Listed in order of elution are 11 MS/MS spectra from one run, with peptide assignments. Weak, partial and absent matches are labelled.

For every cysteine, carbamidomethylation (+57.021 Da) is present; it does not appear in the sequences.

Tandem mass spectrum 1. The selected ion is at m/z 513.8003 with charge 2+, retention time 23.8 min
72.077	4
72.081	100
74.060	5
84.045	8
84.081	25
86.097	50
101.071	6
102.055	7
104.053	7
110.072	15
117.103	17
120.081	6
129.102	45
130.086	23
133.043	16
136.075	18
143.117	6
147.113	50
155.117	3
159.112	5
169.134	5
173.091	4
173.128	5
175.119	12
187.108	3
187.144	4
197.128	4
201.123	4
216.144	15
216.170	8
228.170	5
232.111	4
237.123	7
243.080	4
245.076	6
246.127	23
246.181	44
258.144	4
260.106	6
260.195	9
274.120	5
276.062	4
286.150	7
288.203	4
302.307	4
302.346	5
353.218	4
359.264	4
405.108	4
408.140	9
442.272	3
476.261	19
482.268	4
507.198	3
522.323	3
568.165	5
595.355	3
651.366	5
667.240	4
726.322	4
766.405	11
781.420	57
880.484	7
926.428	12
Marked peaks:
* 72.081 = imm. V
* 781.420 = b7
* 147.113 = y1
* 86.097 = imm. L/I
* 129.102 = y1-H2O
* 246.181 = y2
* 84.081 = imm. K-NH3
* 130.086 = y1-NH3
* 286.150 = b2
* 880.484 = b8
* 102.055 = a1
* 228.170 = y2-H2O
* 169.134 = int. PV-CO
* 482.268 = b4
* 197.128 = int. PV
* 595.355 = b5
Peptide matches:
  (ac)-SRPVIADVK 65%
  none of these 35%
Likely also present: VCDEYVIK/2 at m/z 513.25, with b2 260.106, y2 260.195, y3 359.264, y5 651.366, b5 667.240, y7 926.428

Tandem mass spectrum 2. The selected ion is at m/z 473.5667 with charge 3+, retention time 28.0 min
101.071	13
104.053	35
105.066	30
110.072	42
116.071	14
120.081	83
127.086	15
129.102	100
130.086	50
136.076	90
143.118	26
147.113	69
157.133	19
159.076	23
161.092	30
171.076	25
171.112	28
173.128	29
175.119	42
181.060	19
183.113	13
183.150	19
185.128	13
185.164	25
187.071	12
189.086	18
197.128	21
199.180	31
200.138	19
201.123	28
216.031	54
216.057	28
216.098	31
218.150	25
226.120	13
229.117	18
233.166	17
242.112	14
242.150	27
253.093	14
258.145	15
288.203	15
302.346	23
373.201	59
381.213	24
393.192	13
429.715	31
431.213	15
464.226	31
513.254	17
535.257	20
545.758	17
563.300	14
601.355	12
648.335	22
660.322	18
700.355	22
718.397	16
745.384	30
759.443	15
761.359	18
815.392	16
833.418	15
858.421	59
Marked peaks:
* 120.081 = imm. F
* 858.421 = y7
* 110.072 = imm. H
* 175.119 = y1
* 104.053 = imm. M
* 429.715 = y7^2
* 161.092 = a2
* 242.150 = int. AVA
* 171.076 = b2-H2O
* 660.322 = y5
* 189.086 = b2
* 513.254 = y4
* 258.145 = int. SAV
* 242.112 = b3-H2O
Peptide matches:
  TSAVAMPTFNSHR 90%
Modified residues: none
Theoretical neutral mass: 1417.6772 Da
Backbone bonds with an ion: 5 of 12

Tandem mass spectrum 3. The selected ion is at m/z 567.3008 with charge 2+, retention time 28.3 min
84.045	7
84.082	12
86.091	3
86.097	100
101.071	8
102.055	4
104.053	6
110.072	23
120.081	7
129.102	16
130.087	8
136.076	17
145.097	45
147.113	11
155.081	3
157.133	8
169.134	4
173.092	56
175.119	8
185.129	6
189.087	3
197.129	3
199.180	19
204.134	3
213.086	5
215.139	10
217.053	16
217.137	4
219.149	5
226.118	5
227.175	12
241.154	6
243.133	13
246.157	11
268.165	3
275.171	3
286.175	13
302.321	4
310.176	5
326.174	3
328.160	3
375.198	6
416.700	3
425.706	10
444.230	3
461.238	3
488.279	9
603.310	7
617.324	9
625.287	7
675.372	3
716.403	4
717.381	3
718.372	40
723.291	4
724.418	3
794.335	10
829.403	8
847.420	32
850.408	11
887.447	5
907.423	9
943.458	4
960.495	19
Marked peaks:
* 86.097 = imm. L/I
* 173.092 = b2
* 145.097 = a2
* 718.372 = y6
* 847.420 = y7
* 960.495 = y8
* 286.175 = b3
* 243.133 = int. LE
* 246.157 = y2
* 215.139 = int. LE-CO
* 617.324 = y5
* 488.279 = y4
* 175.119 = y1
* 157.133 = int. AL-CO
* 829.403 = y7-H2O
* 84.045 = imm. E-H2O
* 185.129 = int. AL
* 375.198 = y3
* 102.055 = imm. E
* 155.081 = b2-H2O
* 268.165 = b3-H2O
Peptide matches:
  TALETELEAR with an M+1 precursor 90%
Modified residues: none
Theoretical neutral mass: 1131.5772 Da
Backbone bonds with an ion: 8 of 9

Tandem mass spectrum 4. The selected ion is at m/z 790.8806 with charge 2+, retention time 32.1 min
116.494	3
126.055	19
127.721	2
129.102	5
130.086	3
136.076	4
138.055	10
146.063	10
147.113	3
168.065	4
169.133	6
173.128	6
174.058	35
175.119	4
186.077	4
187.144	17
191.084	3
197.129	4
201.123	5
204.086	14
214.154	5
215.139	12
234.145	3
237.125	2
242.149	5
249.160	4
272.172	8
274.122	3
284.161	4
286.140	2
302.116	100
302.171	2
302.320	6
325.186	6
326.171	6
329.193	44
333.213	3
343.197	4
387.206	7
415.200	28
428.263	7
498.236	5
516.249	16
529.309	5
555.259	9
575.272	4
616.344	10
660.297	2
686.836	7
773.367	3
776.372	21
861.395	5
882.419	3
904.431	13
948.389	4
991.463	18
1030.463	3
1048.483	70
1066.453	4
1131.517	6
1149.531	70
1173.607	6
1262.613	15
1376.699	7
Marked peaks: no ion series assigned
Peptide matches: no peptide assigned

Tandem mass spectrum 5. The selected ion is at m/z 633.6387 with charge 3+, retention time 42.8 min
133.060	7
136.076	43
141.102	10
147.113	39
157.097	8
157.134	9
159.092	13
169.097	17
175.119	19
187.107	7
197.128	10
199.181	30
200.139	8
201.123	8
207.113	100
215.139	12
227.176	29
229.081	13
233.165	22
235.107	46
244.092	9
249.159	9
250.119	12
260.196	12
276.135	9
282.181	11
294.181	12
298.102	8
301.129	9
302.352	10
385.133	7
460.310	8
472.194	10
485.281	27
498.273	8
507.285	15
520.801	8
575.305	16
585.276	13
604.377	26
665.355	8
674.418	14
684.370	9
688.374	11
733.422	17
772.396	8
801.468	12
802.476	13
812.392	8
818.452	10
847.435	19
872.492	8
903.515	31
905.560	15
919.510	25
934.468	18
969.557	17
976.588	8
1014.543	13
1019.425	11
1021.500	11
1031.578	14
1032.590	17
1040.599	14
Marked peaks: no ion series assigned
Peptide matches: unknown

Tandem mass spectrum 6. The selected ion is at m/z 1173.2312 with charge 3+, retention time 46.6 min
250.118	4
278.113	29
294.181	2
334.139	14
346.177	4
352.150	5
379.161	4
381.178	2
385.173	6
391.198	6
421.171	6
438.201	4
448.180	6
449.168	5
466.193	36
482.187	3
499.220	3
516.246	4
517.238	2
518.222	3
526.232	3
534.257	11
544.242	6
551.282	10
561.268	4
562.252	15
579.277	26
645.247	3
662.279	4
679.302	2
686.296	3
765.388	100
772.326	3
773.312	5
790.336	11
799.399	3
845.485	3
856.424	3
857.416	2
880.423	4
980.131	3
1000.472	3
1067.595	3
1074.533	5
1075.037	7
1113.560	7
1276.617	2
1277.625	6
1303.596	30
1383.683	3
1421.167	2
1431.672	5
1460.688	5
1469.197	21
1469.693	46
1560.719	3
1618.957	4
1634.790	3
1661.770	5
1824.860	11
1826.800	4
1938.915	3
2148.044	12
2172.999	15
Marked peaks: no ion series assigned
Peptide matches: unknown

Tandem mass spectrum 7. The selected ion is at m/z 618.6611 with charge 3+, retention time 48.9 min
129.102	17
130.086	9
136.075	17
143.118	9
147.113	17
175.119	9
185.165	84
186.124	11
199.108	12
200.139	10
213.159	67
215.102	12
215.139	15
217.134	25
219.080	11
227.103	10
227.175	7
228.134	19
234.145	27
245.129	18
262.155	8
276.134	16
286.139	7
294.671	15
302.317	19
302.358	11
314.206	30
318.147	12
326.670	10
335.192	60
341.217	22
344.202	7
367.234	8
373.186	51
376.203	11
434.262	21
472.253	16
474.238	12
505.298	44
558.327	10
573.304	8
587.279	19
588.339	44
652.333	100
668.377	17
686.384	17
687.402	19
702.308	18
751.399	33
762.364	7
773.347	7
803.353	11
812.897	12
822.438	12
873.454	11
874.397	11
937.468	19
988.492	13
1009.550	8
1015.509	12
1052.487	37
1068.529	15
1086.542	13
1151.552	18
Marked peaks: no ion series assigned
Peptide matches: no reliable match

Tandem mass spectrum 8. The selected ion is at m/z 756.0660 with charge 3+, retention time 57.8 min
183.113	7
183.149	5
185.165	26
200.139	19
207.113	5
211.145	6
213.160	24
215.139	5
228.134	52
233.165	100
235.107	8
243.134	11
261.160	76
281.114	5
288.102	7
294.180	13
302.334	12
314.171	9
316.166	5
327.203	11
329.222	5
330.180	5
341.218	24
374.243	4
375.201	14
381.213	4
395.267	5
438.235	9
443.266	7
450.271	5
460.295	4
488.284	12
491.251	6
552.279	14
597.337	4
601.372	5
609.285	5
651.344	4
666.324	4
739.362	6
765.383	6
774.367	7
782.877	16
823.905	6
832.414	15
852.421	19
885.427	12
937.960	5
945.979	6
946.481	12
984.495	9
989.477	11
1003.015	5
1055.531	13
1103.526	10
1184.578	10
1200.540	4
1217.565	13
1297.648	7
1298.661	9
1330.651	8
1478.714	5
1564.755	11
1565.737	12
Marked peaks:
* 233.165 = a2
* 261.160 = b2
* 782.877 = y13^2
* 552.279 = y9-H2O^2
* 1564.755 = y13
* 1103.526 = y9-H2O
* 314.171 = int. VDV
* 774.367 = y13-NH3^2
* 316.166 = int. PAF
Peptide matches:
  LFVDVKPAFQALCFSDRPR 40%
  none of these 60%

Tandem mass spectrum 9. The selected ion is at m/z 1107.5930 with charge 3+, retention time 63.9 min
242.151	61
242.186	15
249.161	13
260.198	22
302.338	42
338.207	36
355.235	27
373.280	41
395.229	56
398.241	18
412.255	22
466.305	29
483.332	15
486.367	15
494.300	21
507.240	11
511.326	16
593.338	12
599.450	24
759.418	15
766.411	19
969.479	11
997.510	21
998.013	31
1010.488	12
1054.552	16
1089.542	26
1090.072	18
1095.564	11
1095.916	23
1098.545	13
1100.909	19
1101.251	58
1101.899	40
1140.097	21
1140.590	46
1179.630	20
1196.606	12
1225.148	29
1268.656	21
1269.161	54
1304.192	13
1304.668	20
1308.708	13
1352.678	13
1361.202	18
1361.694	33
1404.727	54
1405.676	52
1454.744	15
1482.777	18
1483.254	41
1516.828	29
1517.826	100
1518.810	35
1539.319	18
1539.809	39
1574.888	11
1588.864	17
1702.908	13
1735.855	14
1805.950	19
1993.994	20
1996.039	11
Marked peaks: no ion series assigned
Peptide matches: no peptide assigned

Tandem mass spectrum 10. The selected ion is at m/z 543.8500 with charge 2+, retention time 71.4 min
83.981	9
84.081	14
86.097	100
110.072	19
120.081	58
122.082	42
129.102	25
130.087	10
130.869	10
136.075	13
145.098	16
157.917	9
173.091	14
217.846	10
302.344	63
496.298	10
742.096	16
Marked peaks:
* 86.097 = imm. L/I
* 84.081 = imm. K-NH3
Peptide matches:
  KTLSAKGLLR 55%
  none of these 45%

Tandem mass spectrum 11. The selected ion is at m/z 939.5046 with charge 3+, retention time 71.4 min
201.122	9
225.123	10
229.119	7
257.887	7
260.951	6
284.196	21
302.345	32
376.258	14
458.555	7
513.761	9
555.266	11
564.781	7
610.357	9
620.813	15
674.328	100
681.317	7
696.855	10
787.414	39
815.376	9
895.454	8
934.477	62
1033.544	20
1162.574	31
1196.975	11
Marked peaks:
* 674.328 = y5
* 934.477 = y7
* 787.414 = y6
* 1162.574 = y9
* 284.196 = b3
* 1033.544 = y8
* 610.357 = b7
* 201.122 = int. VT
* 229.119 = int. EV
Peptide matches:
  LAVPASAVGMEVTTTLLEVFLPICER 90%
Modified residues: only the fixed ones
Theoretical neutral mass: 2815.4864 Da
Backbone bonds with an ion: 7 of 25

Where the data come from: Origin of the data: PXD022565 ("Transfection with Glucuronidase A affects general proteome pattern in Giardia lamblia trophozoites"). The sample was taken from Giardia duodenalis assemblage B. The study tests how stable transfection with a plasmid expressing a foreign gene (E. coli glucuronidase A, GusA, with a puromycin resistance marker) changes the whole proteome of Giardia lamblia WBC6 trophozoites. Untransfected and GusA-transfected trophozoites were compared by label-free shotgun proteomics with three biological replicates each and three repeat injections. Conditions of this sample: strain: WBC6; material: trophozoites; genotype: wild type (untransfected); medium: modified TYI-S-33. Protease for the digest: trypsin. Measured on Q Exactive HF (HCD).